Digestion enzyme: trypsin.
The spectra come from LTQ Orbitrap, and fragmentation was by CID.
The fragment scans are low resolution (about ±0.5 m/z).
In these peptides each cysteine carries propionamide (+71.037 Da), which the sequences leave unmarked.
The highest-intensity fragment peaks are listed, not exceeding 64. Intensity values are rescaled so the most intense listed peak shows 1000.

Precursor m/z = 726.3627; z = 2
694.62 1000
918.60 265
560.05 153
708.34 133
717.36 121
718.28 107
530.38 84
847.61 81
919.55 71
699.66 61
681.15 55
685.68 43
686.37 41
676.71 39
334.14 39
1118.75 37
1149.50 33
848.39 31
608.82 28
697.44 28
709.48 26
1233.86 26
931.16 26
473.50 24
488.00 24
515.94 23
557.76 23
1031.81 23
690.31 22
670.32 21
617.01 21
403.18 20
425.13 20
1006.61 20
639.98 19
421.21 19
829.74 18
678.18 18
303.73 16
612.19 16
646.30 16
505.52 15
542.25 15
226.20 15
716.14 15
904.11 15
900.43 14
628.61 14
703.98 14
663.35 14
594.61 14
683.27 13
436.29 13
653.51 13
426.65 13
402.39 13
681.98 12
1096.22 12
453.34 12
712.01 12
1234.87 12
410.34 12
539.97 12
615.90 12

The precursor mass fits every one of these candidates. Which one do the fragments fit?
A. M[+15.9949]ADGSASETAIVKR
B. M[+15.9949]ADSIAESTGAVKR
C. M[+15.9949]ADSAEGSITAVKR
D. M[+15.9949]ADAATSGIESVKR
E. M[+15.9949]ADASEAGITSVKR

Option: B; peptide: M[+15.9949]ADSIAESTGAVKR. Matched ions (b and y): 8 for A, 15 for B, 12 for C, 7 for D and 7 for E.

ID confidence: firm
What each peak is: {"473.50": "y_4", "530.38": "y_5", "847.61": "y_8", "918.60": "y_9", "1031.81": "y_10", "1118.75": "y_11", "560.05": "y_11²⁺", "1233.86": "y_12", "334.14": "b_3", "1149.50": "b_12", "403.18": "b_4-H2O", "717.36": "precursor-H2O²⁺", "919.55": "y_9+i", "1234.87": "y_12+i"}